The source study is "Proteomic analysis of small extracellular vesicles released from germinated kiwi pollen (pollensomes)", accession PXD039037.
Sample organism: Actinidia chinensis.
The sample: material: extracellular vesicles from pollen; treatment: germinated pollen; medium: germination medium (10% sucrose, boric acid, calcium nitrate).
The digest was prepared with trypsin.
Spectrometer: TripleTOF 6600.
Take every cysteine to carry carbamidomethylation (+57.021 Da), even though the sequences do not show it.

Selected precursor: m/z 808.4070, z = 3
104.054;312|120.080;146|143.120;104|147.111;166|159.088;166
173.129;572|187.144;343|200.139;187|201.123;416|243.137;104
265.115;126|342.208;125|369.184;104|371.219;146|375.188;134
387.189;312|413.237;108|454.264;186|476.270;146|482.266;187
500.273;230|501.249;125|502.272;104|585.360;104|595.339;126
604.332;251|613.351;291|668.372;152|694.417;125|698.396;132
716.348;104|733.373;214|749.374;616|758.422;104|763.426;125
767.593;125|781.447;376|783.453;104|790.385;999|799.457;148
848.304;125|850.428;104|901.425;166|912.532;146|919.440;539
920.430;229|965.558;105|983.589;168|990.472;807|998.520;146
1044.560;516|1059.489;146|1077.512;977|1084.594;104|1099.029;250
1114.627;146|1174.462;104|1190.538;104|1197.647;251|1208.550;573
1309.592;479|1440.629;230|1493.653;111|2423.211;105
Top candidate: SLADILSVLAMTMSAEGEQESLK
Conf.: 0.99
Explained intensity: 67%
Backbone bonds with an ion: 17 of 22
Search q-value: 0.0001
From protein: 26S proteasome non-ATPase regulatory subunit 2 homolog (CEY00_Acc13866, A0A2R6QXF9)
Observed mass: 2422.199 Da
Order not fixed by the main ion series: S1-L2, A3-D4, S7-V8, E20-L22
Ion assignments:
imm M 104.054
y1 147.111
a2 173.129
b2 201.123
b4-H2O 369.184
b4 387.189
int(LADI) 413.237
y4 476.270
b5-H2O 482.266
b5 500.273
a6 585.360
b6-H2O 595.339
y5 604.332
b6 613.351
y6-NH3 716.348
y6 733.373
b8-H2O 781.447
y7 790.385
b8 799.457
y8-H2O 901.425
b9 912.532
y8 919.440
b10-H2O 965.558
b10 983.589
y9 990.472
y10-H2O 1059.489
y10 1077.512
b11 1114.627
y11-H2O 1190.538
b12-H2O 1197.647
y11 1208.550
y12 1309.592
y13 1440.629
y14-H2O 1493.653
prec 2423.211